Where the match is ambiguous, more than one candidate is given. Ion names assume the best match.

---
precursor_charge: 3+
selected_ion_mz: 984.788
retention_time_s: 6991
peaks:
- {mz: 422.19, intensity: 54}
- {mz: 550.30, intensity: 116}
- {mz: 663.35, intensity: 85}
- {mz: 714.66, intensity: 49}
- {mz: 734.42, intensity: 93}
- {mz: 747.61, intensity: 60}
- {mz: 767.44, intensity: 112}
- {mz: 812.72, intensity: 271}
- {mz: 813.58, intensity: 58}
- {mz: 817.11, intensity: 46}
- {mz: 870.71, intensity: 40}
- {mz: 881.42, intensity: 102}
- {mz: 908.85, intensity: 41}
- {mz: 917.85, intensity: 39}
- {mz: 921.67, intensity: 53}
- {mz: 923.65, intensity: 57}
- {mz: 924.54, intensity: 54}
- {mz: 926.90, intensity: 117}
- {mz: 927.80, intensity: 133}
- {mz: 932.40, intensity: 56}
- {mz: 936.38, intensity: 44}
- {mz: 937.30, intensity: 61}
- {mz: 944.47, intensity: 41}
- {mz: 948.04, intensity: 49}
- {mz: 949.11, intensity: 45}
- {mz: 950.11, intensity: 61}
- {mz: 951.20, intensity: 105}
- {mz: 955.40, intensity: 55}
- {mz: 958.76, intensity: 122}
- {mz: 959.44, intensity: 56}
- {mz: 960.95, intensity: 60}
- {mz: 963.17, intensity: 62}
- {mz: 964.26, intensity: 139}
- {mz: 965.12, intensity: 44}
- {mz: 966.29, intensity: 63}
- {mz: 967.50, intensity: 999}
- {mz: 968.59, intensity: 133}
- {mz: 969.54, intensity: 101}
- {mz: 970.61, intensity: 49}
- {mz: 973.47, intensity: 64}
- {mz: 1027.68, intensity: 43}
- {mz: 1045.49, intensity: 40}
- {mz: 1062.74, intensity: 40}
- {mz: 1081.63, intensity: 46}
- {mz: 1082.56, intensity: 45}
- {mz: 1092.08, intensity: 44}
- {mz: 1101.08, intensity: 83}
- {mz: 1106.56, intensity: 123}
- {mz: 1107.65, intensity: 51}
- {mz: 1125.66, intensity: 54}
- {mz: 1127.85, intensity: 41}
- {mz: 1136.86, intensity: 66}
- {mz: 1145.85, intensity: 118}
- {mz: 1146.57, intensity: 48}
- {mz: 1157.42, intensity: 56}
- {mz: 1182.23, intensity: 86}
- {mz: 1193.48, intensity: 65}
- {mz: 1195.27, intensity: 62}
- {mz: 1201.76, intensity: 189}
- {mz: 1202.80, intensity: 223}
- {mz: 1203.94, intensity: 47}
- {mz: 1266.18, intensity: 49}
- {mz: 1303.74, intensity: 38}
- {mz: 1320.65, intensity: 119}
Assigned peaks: 422.19 y3; 550.30 y4; 663.35 y5; 734.42 y6; 881.42 y7; 1081.63 y9; 817.11 y14²⁺; 1106.56 b9; 1320.65 b11; 1145.85 b20²⁺; 1266.18 b22²⁺; 1303.74 b11-NH3; 1101.08 b19-H2O²⁺; 927.80 b16-H2O²⁺ or b16-NH3²⁺; 1107.65 b9 M+1
Ranked matches:
1. [+57.0215]-YKDEDGDLITIFDSSDLSFAIQC[+57.0215]SR (confidence 25%)
2. none of these (confidence 75%)
Neutral mass: 2951.342 Da

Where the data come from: The biological source of the sample is Rattus norvegicus. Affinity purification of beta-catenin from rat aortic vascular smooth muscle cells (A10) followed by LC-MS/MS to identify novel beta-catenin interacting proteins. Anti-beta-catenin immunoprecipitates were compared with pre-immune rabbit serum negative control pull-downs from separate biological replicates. Sample conditions: strain: A10 (ATCC CRL-1476); material: aortic vascular smooth muscle cells; medium: high glucose DMEM with 10% fetal bovine serum; treatment: anti-beta-catenin antibody pull-down; extract: immunoprecipitate eluate. The peptides result from digestion with trypsin. The instrument was LTQ Orbitrap Elite, and the fragmentation method was CID. Fragment m/z values are accurate only to about 0.5.